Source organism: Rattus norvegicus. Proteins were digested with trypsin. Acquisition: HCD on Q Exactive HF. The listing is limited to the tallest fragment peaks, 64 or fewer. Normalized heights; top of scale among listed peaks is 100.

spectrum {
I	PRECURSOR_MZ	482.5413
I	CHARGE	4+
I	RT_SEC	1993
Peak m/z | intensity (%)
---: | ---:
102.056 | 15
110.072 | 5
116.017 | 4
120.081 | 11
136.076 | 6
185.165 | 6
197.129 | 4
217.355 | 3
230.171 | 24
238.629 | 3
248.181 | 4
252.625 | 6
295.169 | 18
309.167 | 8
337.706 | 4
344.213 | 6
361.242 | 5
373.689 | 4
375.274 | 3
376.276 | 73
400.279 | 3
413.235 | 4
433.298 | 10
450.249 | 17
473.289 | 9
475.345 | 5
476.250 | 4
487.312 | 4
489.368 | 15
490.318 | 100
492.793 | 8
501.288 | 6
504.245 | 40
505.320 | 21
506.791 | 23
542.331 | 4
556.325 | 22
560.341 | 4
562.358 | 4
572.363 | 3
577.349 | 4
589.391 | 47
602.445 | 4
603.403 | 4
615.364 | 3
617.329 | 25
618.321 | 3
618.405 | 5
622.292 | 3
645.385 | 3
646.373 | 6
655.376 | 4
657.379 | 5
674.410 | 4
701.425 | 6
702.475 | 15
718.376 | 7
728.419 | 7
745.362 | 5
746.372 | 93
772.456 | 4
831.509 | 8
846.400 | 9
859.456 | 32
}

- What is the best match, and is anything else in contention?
  [TMT6plex]-RQQEQLVPTLEK[TMT6plex]
Estimated confidence: near certain

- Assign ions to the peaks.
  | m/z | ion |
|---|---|
| 376.276 | y(1) |
| 230.171 | tag ion |
| 506.791 | b(6)(2+) |
| 556.325 | b(7)(2+) |
| 505.320 | y(2) |
| 450.249 | b(5)(2+) |
| 102.056 | E immonium |
| 646.373 | b(9)-H2O(2+) |
| 618.405 | y(3) |
| 655.376 | b(9)(2+) |
| 487.312 | y(2)-H2O |

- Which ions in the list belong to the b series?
  b5, b6, b7 and b9.

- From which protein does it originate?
  Fatty acid synthase (Fasn, P12785), residues 1106 to 1117.

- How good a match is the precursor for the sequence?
  The deviation from the calculated m/z of 482.5399 is +2.9 ppm.